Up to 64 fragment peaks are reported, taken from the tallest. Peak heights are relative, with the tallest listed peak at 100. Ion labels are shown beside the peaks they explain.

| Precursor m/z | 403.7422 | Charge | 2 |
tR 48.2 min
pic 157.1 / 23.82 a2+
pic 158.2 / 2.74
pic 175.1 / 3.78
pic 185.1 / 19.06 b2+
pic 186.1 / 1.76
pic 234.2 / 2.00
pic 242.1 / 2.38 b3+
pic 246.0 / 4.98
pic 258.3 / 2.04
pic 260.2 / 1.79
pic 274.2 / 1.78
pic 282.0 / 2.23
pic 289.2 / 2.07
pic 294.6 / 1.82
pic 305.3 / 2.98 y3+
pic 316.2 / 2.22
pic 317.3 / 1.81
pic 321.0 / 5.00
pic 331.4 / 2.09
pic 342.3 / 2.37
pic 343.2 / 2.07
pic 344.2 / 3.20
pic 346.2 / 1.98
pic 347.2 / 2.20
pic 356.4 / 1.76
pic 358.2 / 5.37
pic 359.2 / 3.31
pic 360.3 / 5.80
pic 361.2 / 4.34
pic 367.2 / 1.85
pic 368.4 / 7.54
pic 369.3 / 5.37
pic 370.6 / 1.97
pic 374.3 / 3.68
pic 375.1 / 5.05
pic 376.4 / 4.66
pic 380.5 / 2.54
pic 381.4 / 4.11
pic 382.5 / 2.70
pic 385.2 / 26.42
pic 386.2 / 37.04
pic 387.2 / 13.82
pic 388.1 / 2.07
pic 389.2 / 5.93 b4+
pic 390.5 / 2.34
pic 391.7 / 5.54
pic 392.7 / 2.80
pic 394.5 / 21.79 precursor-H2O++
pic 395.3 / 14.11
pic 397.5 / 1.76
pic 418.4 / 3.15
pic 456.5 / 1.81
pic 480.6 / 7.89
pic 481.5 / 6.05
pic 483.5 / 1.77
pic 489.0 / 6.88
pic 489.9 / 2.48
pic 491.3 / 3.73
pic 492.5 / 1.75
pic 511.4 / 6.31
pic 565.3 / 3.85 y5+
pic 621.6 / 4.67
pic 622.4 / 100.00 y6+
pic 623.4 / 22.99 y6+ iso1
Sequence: AIGFLTGK, probability 95%
Modifications: none
Share of listed intensity explained: 44%
Backbone bonds with an ion: 4 of 7
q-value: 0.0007
Residues whose order the peaks leave open: A1-I2, T6-K8

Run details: The material is from Clostridioides difficile 050-P50-2011. Experimental condition: material: cells (cytoplasmic proteome); genotype: wild type; treatment: low iron; dose: 0.2 µM iron; time: exponential growth phase; medium: Clostridium difficile minimal medium (CDMM). Proteolytic enzyme: trypsin. Note that the data were acquired on LTQ Orbitrap Elite with CID fragmentation. Fragment m/z values are accurate only to about 0.5.